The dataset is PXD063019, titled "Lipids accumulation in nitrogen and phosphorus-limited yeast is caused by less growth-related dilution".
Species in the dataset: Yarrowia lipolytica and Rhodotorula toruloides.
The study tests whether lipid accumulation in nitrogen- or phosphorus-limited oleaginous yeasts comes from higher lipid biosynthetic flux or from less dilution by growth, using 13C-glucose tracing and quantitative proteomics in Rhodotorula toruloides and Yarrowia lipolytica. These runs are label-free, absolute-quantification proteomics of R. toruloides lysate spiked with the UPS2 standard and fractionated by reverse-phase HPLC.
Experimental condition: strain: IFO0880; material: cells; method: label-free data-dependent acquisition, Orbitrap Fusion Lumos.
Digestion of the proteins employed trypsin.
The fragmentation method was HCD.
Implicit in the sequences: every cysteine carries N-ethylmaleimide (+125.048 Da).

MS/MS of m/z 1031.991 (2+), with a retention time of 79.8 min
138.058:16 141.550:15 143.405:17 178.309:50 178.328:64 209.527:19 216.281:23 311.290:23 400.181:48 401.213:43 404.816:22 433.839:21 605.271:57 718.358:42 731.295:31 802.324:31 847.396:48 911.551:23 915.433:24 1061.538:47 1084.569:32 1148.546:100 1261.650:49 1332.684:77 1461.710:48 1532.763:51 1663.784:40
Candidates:
#1 AQEAMAEALSTLELGM(ox)PER: very strong
Modified residues: oxidation on M16
Theoretical neutral mass: 2061.9711 Da
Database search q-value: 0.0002
Measured neutral mass: 2061.967 Da
Peaks accounted for: 400.181: b4, 401.213: y3, 605.271: y5, 718.358: y6, 731.295: b7, 802.324: b8, 847.396: y7, 915.433: b9, 1061.538: y9, 1148.546: y10, 1261.650: y11, 1332.684: y12, 1461.710: y13, 1532.763: y14, 1663.784: y15